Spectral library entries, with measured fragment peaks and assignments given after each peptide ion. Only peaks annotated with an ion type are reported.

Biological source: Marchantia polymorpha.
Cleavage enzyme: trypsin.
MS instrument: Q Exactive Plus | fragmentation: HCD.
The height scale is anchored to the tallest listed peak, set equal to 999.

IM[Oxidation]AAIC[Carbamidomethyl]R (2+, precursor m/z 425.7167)
- 158.092	36 "y1-NH3"
- 175.119	151 "y1"
- 197.128	114 "b2-CH4SO"
- 261.126	106 "b2"
- 318.122	87 "y2-NH3"
- 332.163	54 "b3"
- 335.149	60 "y2"
- 337.176	129 "y6-CH4SO^2"
- 369.173	54 "y6^2"
- 393.718	215 "p-CH4SO^2"
- 448.233	120 "y3"
- 519.272	244 "y4"
- 590.307	999 "y5"
- 673.344	266 "y6-CH4SO"
- 737.342	224 "y6"
Match confidence: confident

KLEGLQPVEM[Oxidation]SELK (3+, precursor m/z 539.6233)
- 101.071	700 "Q immonium"
- 102.055	197 "E immonium"
- 129.102	608 "y1-H2O"
- 147.112	310 "y1"
- 169.133	705 "int(PV-CO)"
- 197.128	307 "int(PV)"
- 260.196	243 "y2"
- 474.741	568 "y8^2"
- 513.337	181 "a5"
- 541.334	999 "b5"
- 623.303	171 "y5"
- 651.375	202 "b6-H2O"
- 652.368	298 "b6-NH3"
- 669.391	827 "b6"
- 688.350	460 "y12^2"
- 752.347	767 "y6"
- 851.417	190 "y7"
- 884.470	535 "y8-CH4SO"
- 948.469	738 "y8"
Match confidence: confident

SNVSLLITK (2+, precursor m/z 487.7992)
- 129.102	447 "y1-H2O"
- 130.086	142 "y1-NH3"
- 147.112	291 "y1"
- 174.087	99 "a2"
- 185.055	193 "b2-NH3"
- 201.123	115 "int(SL)"
- 202.081	999 "b2"
- 248.160	327 "y2"
- 301.148	110 "b3"
- 314.206	219 "int(SLL)"
- 361.242	192 "y3"
- 371.156	99 "b4-NH3"
- 413.275	102 "int(VSLL)"
- 474.326	146 "y4"
- 479.277	92 "p-NH3^2"
- 587.408	206 "y5"
- 674.441	683 "y6"
- 773.511	360 "y7"
Match confidence: confident

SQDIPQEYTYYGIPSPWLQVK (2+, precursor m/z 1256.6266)
- 216.096	222 "b2"
- 226.117	187 "int(PQ)"
- 246.179	50 "y2"
- 314.095	62 "b3-NH3"
- 331.122	648 "b3"
- 355.158	259 "int(PQE)"
- 374.237	79 "y3"
- 416.210	158 "a4"
- 444.206	94 "b4"
- 487.320	74 "y4"
- 518.220	187 "int(PQEY)"
- 619.266	58 "int(PQEYT)"
- 709.358	58 "int(PSPWLQ)"
- 770.452	238 "y6"
- 954.533	999 "y8"
- 1026.012	40 "y17-H2O^2"
- 1035.014	194 "y17^2"
- 1067.608	76 "y9"
- 1124.637	295 "y10"
- 1287.698	235 "y11"
- 1450.761	125 "y12"
- 1551.801	135 "y13"
- 1714.881	94 "y14"
- 2069.025	104 "y17"
Match confidence: confident

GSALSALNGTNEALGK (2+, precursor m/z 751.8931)
- 129.102	700 "y1-H2O"
- 130.086	253 "y1-NH3"
- 147.112	347 "y1"
- 198.087	847 "b3-H2O"
- 201.123	260 "int(LS)"
- 204.134	527 "y2"
- 216.097	575 "b3"
- 317.217	258 "y3"
- 388.256	182 "y4"
- 469.238	294 "b6-H2O"
- 732.388	198 "y7"
- 789.408	649 "y8"
- 903.451	892 "y9"
- 1016.532	774 "y10"
- 1087.562	526 "y11"
- 1174.610	999 "y12"
Match confidence: confident

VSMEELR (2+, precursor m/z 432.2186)
- 102.055	66 "E immonium"
- 104.053	184 "M immonium"
- 158.091	81 "y1-NH3"
- 159.112	321 "a2"
- 175.119	365 "y1"
- 187.107	211 "b2"
- 215.138	183 "int(EL-CO)"
- 243.133	54 "int(EL)"
- 288.202	241 "y2"
- 417.244	131 "y3"
- 546.287	345 "y4"
- 677.326	637 "y5"
- 746.351	74 "y6-H2O"
- 764.358	999 "y6"
Match confidence: confident